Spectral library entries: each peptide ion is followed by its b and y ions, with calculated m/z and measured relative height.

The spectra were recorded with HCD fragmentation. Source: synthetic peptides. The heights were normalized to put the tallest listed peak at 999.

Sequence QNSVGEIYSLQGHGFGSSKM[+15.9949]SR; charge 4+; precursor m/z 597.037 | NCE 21
243.109 (79) b2
330.141 (60) b3
498.909 (104) y14 3+
553.263 (320) y15 3+
583.772 (225) y11 2+
590.958 (764) y16 3+
633.972 (118) y17 3+
647.802 (148) y12 2+
652.979 (999) y18 3+
686.002 (122) y19 3+
704.344 (72) y13 2+
715.013 (197) y20 3+
728.357 (62) b7
747.860 (138) y14 2+
753.027 (62) y21 3+
829.391 (111) y15 2+

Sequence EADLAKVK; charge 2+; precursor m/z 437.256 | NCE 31
147.113 (999) y1
201.087 (96) b2
246.181 (491) y2
279.702 (77) y5 2+
337.216 (69) y6 2+
374.276 (386) y3
445.313 (889) y4
558.397 (468) y5
673.424 (588) y6

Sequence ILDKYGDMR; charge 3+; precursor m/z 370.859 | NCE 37
175.119 (205) y1
227.175 (7) b2
306.159 (999) y2
385.187 (13) y6 2+
421.186 (18) y3
478.208 (158) y4
641.271 (324) y5
769.366 (58) y6
884.393 (33) y7

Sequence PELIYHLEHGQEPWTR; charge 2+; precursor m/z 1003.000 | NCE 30
175.119 (139) y1
227.103 (453) b2
340.187 (999) b3
453.271 (471) b4
559.299 (986) y4
616.334 (230) b5
688.341 (118) y5
695.337 (464) y11 2+
753.393 (589) b6
776.868 (684) y12 2+
816.400 (97) y6
833.410 (138) y13 2+
866.477 (415) b7
873.421 (711) y7
889.952 (470) y14 2+
995.520 (427) b8
1010.480 (919) y8
1132.579 (293) b9
1139.523 (811) y9
1252.607 (839) y10
1389.666 (677) y11
1446.701 (282) b12
1552.729 (416) y12

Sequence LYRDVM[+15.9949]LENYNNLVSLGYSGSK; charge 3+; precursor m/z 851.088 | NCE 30
147.113 (97) y1
234.145 (78) y2
291.166 (122) y3
378.198 (188) y4
518.760 (56) b8 2+
575.782 (85) b9 2+
598.283 (500) y6
647.351 (104) b5
657.313 (203) b10 2+
711.367 (186) y7
714.335 (137) b11 2+
771.356 (171) b12 2+
794.387 (256) b6
798.399 (999) y8
827.898 (246) b13 2+
897.468 (739) y9
907.471 (215) b7
1010.552 (172) y10
1036.513 (200) b8
1124.595 (104) y11
1150.556 (202) b9
1238.638 (97) y12
1313.620 (127) b10

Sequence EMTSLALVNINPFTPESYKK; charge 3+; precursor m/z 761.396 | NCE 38
147.113 (158) y1
261.090 (257) b2
275.208 (182) y2
362.138 (46) b3
376.203 (44) y6 2+
438.271 (85) y3
525.303 (239) y4
548.787 (115) y9 2+
562.254 (35) b5
605.809 (36) y10 2+
633.291 (95) b6
654.346 (45) y5
746.375 (45) b7
751.398 (999) y6
852.446 (336) y7
999.515 (152) y8
1096.567 (871) y9
1210.610 (329) y10
1323.694 (83) y11
1437.737 (128) y12

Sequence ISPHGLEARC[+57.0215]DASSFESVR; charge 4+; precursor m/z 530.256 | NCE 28
175.119 (152) y1
181.113 (13) y3 2+
201.123 (134) b2
245.635 (11) y4 2+
274.187 (59) y2
319.169 (130) y5 2+
361.219 (686) y3
362.685 (31) y6 2+
412.865 (56) b11 3+
435.235 (41) b4
436.544 (36) b12 3+
465.554 (11) b13 3+
490.262 (999) y4
492.257 (52) b5
607.616 (334) y16 3+
618.793 (162) b11 2+
637.330 (356) y5
639.967 (132) y17 3+
654.312 (268) b12 2+
657.299 (32) y11 2+
668.978 (119) y18 3+
692.817 (33) y12 2+
697.828 (280) b13 2+
724.362 (243) y6
734.383 (12) b7
741.344 (318) b14 2+
757.339 (28) y13 2+
811.394 (66) y7
813.881 (12) y14 2+
814.878 (66) b15 2+
842.391 (145) y15 2+
882.432 (9) y8
910.921 (40) y16 2+

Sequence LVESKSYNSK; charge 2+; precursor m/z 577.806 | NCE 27
147.113 (342) y1
213.160 (582) b2
234.145 (217) y2
342.202 (115) b3
471.730 (452) y8 2+
598.283 (218) y5
813.410 (538) y7
942.453 (999) y8
1041.521 (141) y9